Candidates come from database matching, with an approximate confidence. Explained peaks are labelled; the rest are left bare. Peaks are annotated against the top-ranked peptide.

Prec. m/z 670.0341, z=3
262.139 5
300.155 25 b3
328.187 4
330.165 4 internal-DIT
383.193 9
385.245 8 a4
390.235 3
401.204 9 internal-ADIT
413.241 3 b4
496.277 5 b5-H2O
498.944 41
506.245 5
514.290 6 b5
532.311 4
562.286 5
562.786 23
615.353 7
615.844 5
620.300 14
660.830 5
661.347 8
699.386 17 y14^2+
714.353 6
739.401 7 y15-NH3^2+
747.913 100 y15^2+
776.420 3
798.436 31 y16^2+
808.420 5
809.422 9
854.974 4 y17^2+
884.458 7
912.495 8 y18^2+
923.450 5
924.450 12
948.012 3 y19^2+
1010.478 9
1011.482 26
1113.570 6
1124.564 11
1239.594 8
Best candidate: IADITPPAPAAAPPPRAPER (good, 90%)
Modifications: none
Elemental formula: C90H146N26O26
Calculated monoisotopic mass: 2007.0902 Da
Intensity explained: 48%
Organism: Myxococcus xanthus
Likely co-fragmented peptide: VDLSDFEAAKDK [z=2] - 262.139 is y2; 328.187 is b3; 390.235 is y3; 532.311 is y5; 661.347 is y6; 808.420 is y7; 923.450 is y8; 1010.478 is y9

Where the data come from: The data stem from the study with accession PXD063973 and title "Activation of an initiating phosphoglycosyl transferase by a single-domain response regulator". Sample: Myxococcus xanthus DK 1622. Digestion enzyme: trypsin. The fragmentation method was HCD, and the measurements were made on Orbitrap Exploris 480.